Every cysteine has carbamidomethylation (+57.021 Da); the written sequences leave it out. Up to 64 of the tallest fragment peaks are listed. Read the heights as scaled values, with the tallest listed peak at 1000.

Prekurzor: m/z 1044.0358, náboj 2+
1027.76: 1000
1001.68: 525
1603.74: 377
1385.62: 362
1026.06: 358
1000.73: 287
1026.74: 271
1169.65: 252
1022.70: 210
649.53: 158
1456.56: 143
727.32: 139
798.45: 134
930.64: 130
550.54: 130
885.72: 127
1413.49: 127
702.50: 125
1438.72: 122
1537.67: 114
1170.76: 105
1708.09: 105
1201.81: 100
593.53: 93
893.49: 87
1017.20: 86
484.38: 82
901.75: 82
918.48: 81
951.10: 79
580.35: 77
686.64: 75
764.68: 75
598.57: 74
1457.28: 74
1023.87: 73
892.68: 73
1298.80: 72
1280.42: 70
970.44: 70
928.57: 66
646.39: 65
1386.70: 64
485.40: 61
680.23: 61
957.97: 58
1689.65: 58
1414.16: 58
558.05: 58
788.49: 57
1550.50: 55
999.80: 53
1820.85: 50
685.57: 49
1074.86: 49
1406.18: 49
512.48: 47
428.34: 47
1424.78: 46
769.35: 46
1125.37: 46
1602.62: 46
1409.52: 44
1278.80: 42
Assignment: LPSSVFASEFEEDVGLLNK(+6)
P(correct): 0.99
Modifications: a heavy SILAC label on K19 | Elemental formula: C88[13C]6H145N21O32 | Calculated mass: 2086.0566 Da | Mass error: +0.2 ppm | Intensity explained: 35% | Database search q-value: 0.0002
Annotation: y5 = 550.54; y6 = 649.53; y7 = 764.68; y8 = 893.49; y9 = 1022.70; y10 = 1169.65; y11 = 1298.80; y12 = 1385.62; y13 = 1456.56; y14 = 1603.74; b5 = 484.38; b7 = 702.50; b9 = 918.48; b13 = 1438.72; b14 = 1537.67; b16 = 1708.09; b17 = 1820.85; y9 iso1 = 1023.87; y10 iso1 = 1170.76; y12 iso1 = 1386.70

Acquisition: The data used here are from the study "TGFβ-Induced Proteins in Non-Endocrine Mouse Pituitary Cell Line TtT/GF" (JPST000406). Sample from Mus musculus. Sample conditions: strain: TtT/GF; material: cultured cells; silac mix: vehicle (light) and TGFβ (heavy); fraction: fraction 2. The protein sample was treated with trypsin for digestion. Measurements were performed with LTQ Orbitrap as the instrument. MS2 resolution: low (0.5 m/z tolerance).